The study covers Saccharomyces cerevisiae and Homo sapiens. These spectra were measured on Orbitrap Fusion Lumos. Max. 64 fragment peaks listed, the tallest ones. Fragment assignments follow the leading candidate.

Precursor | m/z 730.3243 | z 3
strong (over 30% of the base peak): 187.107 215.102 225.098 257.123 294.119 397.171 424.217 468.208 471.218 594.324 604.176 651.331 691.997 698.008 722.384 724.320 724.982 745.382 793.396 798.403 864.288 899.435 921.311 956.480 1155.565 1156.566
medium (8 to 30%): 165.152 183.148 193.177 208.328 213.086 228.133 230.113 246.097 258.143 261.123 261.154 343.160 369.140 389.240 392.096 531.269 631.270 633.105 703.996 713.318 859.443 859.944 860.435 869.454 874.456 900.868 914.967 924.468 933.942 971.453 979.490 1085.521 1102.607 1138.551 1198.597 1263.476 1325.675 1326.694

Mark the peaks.
225.098 (b2), 258.143 (y2-H2O), 294.119 (b3-H3PO4), 343.160 (int IND), 389.240 (y3), 392.096 (b3), 604.176 (b5), 651.331 (y5), 724.320 (parent-H2O+++), 793.396 (y13++), 798.403 (y6), 864.288 (b7), 899.435 (y15++), 900.868 (b15++), 921.311 (b8), 933.942 (y16-H3PO4++), 1138.551 (y9-NH3), 1155.565 (y9), 1156.566 (y9 iso1), 1263.476 (b11), 1325.675 (y11), 1326.694 (y11 iso1)

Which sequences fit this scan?
HSS[+79.9663]PDPYGINDKFFDLEK
Certainty: very high, 98%

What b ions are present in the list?
b2, b3, b5, b7, b8, b11 and b15.

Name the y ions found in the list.
y3, y5, y6, y9, y11, y13 and y15.

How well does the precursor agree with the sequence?
Referenced to the computed m/z of 730.3244, the error is -0.2 ppm.

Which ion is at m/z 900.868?
m/z 900.868 represents b15++, namely the first 15 residues (HSSPDPYGINDKFFD), charge 2+.